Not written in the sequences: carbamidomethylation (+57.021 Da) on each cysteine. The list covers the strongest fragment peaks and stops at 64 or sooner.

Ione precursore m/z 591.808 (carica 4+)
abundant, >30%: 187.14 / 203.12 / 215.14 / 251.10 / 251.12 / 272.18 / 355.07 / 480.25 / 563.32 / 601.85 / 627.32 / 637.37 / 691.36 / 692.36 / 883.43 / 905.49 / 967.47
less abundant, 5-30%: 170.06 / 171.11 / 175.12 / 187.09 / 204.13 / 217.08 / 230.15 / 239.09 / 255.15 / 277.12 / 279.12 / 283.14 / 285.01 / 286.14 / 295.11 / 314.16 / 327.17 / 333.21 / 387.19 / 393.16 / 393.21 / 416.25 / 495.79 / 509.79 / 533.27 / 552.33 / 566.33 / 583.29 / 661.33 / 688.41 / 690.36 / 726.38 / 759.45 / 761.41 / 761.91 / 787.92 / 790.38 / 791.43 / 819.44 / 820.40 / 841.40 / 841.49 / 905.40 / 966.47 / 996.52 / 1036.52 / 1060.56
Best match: GIDTKPLVGHLAAWN[Deamidated]YFM[Oxidation]SVK (99%)
Modifications: deamidation on N15 and oxidation on M18
Formula: C110H166N26O30S
Monoisotopic mass: 2363.1984 Da
Cleavages seen: 13 of 20
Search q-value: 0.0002
Peaks accounted for: {"333.21": "y3", "480.25": "y4", "627.32": "y5", "314.16": "y5^2", "790.38": "y6", "905.40": "y7", "820.40": "y14^2", "171.11": "b2", "286.14": "b3", "387.19": "b4", "509.79": "b10^2", "566.33": "b11^2", "601.85": "b12^2", "637.37": "b13^2", "787.92": "b15^2", "416.25": "y4-64", "563.32": "y5-64", "726.38": "y6-64"}

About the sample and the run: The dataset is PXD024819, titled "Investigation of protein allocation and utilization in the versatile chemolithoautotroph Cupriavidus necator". Organism of origin: Cupriavidus necator H16. The sample: strain: H16 (DSM 428); genome: GCA_000009285.2; material: whole cells; setting: chemostat steady state; medium: minimal medium, ammonium limitation (fructose carbon source); dilution rate: 0.25 per hour. The proteins had been digested by trypsin. The measurements used Q Exactive HF as the mass spectrometer and HCD for fragmentation.